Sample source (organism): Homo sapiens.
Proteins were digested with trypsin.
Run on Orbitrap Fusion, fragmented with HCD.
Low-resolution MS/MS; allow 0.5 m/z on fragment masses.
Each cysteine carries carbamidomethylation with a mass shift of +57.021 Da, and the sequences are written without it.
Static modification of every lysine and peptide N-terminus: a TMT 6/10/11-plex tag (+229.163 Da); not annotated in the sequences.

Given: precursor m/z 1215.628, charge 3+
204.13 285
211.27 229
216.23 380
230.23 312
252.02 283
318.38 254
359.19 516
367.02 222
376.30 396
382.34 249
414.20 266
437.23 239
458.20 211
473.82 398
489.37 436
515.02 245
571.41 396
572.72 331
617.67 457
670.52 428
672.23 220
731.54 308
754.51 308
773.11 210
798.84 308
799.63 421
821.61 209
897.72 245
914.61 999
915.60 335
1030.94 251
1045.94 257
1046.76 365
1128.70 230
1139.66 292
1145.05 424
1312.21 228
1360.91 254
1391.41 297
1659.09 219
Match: EVLVEDMVSQEEAQGLPSSELDAVENQLK - 99%
Theoretical neutral mass: 3643.8544 Da; Intensity explained: 43%; Backbone bonds with an ion: 11 of 28; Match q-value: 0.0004; Protein: Zinc finger protein 24 (ZNF24, P17028); Residues: 149-177; Species: Homo sapiens; Precursor neutral mass: 3643.862 Da
Annotation: 359.19 -> b1, 376.30 -> y1, 458.20 -> b2 or b6++, 489.37 -> y2, 571.41 -> b3, 617.67 -> y3, 670.52 -> b4, 731.54 -> y4, 799.63 -> b5, 914.61 -> b6, 915.60 -> b6 isotope, 1030.94 -> y7, 1128.70 -> y8-NH3, 1659.09 -> y13